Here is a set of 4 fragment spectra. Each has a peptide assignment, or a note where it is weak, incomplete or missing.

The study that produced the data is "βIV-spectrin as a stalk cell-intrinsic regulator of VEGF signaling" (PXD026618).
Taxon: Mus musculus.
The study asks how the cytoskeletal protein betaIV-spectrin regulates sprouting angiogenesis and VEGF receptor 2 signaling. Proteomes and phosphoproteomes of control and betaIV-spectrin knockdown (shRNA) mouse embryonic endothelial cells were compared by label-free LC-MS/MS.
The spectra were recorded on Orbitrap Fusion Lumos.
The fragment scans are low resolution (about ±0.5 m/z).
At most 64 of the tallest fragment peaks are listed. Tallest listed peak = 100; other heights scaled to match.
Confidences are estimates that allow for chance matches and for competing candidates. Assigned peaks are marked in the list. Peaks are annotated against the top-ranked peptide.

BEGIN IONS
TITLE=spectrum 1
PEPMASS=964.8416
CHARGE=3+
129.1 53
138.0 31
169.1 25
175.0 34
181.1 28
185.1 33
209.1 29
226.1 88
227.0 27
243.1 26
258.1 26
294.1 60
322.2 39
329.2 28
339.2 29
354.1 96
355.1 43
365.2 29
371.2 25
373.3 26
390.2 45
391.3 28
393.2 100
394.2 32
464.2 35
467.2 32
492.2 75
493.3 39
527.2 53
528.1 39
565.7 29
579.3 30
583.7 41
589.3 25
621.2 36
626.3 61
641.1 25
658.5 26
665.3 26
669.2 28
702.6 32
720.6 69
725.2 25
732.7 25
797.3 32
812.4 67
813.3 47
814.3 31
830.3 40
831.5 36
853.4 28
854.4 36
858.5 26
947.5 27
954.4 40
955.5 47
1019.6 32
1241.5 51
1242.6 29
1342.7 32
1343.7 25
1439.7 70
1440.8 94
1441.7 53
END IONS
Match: not identified

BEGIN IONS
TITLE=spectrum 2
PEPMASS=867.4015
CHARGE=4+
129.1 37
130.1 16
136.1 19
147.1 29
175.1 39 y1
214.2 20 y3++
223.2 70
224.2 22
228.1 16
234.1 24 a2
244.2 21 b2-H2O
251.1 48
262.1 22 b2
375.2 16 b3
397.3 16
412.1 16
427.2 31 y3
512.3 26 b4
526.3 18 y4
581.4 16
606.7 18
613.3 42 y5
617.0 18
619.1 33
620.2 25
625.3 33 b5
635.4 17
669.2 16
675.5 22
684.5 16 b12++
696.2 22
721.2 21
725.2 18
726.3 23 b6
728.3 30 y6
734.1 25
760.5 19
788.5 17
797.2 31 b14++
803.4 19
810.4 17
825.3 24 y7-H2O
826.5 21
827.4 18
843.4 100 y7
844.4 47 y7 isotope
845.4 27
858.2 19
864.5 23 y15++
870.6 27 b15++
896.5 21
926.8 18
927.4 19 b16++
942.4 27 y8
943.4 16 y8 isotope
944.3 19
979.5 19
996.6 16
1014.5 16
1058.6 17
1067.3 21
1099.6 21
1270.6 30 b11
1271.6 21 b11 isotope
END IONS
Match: NFLHLTDKDGEPPQM[Oxidation]LLEDSNNVDDSVHDR
Confidence: 0.99
Theoretical neutral mass: 3465.5743 Da

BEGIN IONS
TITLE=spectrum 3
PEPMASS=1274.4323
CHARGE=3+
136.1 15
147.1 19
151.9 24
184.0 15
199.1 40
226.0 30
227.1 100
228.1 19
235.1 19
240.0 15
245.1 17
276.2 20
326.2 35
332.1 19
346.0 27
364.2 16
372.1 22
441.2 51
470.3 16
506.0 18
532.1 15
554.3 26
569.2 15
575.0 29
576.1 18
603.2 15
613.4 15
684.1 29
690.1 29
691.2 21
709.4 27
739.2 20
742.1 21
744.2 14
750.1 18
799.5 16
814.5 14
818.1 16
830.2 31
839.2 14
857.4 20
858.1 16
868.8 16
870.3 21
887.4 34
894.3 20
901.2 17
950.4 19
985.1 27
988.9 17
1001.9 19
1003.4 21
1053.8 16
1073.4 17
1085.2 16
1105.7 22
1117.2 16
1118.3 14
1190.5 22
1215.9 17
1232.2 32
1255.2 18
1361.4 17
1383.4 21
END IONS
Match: no peptide assigned

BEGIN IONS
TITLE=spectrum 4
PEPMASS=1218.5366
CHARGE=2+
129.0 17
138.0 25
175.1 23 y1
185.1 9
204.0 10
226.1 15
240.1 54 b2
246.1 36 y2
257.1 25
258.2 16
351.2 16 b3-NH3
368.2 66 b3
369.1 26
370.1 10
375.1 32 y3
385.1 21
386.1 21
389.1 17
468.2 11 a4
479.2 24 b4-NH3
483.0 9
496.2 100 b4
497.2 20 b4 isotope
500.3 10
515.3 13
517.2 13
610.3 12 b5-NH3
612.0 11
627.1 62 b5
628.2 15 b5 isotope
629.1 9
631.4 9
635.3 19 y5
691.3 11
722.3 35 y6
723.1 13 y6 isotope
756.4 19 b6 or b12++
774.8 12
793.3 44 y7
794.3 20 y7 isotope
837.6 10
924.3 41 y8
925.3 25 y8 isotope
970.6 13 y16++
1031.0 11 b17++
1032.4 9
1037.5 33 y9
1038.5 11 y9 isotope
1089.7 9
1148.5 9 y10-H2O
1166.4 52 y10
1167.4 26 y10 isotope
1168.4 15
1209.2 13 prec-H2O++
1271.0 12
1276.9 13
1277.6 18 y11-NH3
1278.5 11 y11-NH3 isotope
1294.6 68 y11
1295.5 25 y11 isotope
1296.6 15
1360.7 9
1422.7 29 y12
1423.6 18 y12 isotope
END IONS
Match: [Gln->pyro-Glu]-QQQQMEQEKQELMASMEEAR with an M+1 precursor
Confidence: 0.99
Theoretical neutral mass: 2434.0563 Da